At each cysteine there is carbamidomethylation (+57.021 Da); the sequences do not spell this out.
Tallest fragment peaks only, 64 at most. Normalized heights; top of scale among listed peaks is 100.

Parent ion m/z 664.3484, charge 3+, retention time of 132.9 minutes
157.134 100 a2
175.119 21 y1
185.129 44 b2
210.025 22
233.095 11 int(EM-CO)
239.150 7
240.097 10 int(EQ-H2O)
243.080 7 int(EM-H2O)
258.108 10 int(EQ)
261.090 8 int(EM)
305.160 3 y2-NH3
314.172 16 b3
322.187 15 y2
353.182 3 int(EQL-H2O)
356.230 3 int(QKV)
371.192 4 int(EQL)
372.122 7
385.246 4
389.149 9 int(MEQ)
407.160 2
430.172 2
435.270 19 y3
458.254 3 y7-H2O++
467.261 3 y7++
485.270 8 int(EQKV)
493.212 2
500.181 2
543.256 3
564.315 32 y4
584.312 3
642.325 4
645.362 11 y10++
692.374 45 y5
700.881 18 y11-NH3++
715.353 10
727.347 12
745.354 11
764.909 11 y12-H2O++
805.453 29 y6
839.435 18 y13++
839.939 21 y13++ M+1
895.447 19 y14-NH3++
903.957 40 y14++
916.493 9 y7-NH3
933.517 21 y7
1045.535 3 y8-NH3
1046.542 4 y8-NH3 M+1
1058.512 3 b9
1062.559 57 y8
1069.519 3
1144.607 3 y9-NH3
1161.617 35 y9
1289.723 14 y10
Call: AIEMEQKVEQLQEIFR (0.99)
Modifications: none
Precursor mass error: +2.0 ppm
Intensity explained: 88%
Species: Caenorhabditis elegans

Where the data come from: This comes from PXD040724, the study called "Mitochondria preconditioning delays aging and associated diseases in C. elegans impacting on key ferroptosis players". Biological source: Caenorhabditis elegans. The study asks whether mild iron depletion, through frataxin silencing or the iron chelator bipyridine, protects C. elegans against hypoxia-, age- and proteotoxicity-induced neuromuscular decline, possibly by counteracting ferroptosis. Proteomics of worm lysates was used to examine the mechanism. Sample details: material: whole worms; extract: tryptic digest of worm lysate. Protease: trypsin. Spectrometer: Q Exactive.